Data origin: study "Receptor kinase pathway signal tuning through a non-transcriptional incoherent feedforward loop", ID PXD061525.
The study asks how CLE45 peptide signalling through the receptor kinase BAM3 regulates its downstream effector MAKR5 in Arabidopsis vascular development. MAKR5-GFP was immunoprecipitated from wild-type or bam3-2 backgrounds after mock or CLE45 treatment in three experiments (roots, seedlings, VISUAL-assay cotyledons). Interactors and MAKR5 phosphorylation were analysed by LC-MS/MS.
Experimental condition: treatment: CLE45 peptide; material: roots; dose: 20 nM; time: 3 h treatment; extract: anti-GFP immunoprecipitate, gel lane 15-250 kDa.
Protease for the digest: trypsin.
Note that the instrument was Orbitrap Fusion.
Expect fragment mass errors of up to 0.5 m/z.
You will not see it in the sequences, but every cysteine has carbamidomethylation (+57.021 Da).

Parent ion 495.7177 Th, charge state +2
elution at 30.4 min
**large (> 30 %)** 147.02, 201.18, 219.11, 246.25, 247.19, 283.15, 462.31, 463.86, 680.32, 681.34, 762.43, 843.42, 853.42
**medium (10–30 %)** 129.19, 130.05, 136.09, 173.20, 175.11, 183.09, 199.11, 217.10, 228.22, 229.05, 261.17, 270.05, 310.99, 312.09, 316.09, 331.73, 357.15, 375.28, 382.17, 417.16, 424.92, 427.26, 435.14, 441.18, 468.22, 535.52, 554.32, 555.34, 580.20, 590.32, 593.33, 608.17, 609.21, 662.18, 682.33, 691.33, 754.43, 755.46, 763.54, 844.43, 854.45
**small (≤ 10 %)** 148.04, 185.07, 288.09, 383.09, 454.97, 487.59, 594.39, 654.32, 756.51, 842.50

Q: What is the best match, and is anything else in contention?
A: M[Oxidation]YSMSEVK - very high

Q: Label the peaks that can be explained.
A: 136.09 (imm. Y), 147.02 (y1), 228.22 (y2-H2O), 246.25 (y2), 283.15 (a2), 310.99 (b2), 375.28 (y3), 462.31 (y4), 593.33 (y5), 594.39 (y5 iso1), 680.32 (y6), 843.42 (y7)

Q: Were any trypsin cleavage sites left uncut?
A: There are none.

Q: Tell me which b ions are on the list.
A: b2.

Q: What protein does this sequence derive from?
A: Nitrate reductase [NADH] 2 (NIA2, P11035), residues 544 to 551 (not unique: other genes encoding it, 3).

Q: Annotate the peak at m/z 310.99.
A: mz=310.99; ion=b2; description=the first 2 residues (MY), charge 1+